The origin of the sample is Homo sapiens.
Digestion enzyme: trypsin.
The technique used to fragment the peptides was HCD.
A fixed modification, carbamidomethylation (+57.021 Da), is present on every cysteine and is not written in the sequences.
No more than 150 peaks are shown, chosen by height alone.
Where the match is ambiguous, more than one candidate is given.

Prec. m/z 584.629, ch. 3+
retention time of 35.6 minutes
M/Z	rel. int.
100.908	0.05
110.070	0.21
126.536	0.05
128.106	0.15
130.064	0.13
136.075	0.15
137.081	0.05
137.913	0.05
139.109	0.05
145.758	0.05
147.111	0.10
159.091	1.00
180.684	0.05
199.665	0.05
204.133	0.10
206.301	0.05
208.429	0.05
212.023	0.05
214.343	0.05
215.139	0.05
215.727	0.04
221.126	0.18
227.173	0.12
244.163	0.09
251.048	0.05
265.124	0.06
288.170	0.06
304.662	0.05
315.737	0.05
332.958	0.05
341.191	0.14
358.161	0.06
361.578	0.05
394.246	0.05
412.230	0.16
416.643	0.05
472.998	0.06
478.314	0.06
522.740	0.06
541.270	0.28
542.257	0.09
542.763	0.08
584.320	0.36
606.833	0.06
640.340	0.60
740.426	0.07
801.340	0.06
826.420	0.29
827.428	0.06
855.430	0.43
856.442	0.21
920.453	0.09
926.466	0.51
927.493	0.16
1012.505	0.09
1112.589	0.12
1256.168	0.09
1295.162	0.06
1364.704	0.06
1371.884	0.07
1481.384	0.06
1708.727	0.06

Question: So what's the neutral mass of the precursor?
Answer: Neutral mass = 3 × (m/z − 1.00728) = 1750.865 Da.

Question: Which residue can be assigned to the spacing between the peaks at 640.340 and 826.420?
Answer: The gap is 186.080, which matches tryptophan (W), residue mass 186.079.

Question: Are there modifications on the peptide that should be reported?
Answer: Yes, report acetylation on the N-terminus.

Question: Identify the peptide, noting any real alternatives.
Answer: [+42.0106]-IVRASNGDAWVEAHGK (prob. 99%)

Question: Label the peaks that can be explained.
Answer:
y1	147.111
y2	204.133
y3	341.191
y4	412.230
y5	541.270
y6	640.340
y7	826.420
b8	855.430
b9	926.466
b3-NH3	394.246
a1	128.106
a2	227.173
a8	827.428
imm H	110.070
imm W	159.091